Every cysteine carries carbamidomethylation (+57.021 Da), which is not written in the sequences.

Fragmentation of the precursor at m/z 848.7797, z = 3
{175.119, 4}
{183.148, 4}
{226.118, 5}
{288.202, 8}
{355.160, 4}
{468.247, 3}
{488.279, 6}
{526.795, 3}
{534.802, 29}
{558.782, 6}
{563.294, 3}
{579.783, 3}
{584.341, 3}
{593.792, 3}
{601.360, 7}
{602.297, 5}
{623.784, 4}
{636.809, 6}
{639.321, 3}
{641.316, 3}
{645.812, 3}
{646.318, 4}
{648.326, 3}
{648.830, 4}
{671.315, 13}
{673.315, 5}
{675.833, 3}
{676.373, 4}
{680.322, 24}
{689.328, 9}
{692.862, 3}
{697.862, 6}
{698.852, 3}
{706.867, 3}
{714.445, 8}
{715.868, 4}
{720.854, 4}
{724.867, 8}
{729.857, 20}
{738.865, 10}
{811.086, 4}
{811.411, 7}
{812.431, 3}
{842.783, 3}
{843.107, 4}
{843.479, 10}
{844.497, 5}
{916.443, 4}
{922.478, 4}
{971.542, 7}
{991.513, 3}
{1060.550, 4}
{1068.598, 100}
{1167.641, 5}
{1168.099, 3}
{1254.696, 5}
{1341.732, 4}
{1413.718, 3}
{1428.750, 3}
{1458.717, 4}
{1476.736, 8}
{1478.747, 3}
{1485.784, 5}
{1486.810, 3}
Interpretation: unknown

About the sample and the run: The digesting enzyme was trypsin. The spectra come from Orbitrap Exploris 480, and fragmentation was by HCD.